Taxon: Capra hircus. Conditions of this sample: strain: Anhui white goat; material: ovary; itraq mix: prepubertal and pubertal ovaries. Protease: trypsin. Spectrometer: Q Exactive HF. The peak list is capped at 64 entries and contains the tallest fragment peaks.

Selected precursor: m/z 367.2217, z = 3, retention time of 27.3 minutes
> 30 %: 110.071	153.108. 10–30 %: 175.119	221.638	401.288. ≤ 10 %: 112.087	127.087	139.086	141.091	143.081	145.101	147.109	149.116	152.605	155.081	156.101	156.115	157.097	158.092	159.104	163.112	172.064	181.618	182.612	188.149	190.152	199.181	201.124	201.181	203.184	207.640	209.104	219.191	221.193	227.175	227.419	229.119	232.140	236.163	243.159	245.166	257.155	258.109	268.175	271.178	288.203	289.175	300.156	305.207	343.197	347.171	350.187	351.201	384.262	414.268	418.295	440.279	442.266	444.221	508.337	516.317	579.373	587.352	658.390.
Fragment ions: 175.119 is y1 +R; 288.203 is y2 +L; 401.288 is y3 +L; 516.317 is y4 +D; 587.352 is y5 +A; 658.390 is y6 +A; 442.266 is b1 +[+304.2054]-H; 221.638 is b1²⁺; 257.155 is b2²⁺ +A; 350.187 is b4²⁺ +AD; 158.092 is y1-NH3; 271.178 is y2-NH3; 384.262 is y3-NH3; 143.081 is int(AA); 199.181 is int(LL-CO); 201.124 is int(DL-CO); 227.175 is int(LL); 229.119 is int(DL); 258.109 is int(AAD); 300.156 is int(ADL); 110.071 is imm(H); 112.087 is imm(R-NH3)
First choice: [+304.2054]-HAADLLR
Probability: 0.99
Formula: C41[13C]7H82N15[15N]O13 | Precursor mass error: -1.8 ppm | Intensity explained: 57% | Backbone bonds with an ion: 6 of 6 | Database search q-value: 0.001 | Measured neutral mass: 1098.643 Da | Stretches of unproven order: none